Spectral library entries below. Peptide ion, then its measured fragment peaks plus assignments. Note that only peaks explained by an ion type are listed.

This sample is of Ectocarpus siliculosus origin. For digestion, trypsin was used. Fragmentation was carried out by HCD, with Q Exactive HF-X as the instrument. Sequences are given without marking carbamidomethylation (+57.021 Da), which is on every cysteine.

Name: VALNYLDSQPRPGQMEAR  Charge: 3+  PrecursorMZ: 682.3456
  143.118 | 26.7 a2
  157.134 | 9.0 AL-CO internal
  171.113 | 40.0 b2
  175.119 | 15.4 y1
  185.128 | 6.5 AL internal
  228.135 | 15.4 LN internal
  246.156 | 23.0 y2
  284.197 | 9.1 b3
  299.170 | 7.6 ALN internal
  391.198 | 6.8 LNY internal
  521.266 | 17.0 y9++
  585.293 | 6.2 y10++
  628.811 | 63.7 y11++
  686.323 | 56.2 y12++
  742.866 | 77.5 y13++
  788.372 | 9.0 y7
  824.398 | 71.5 y14++
  872.904 | 12.9 y15-NH3++
  881.419 | 100.0 y15++
  929.449 | 9.4 y16-NH3++
  937.962 | 46.9 y16++
  973.483 | 22.7 y17++
  1024.502 | 8.3 y9-NH3
Confidence: firm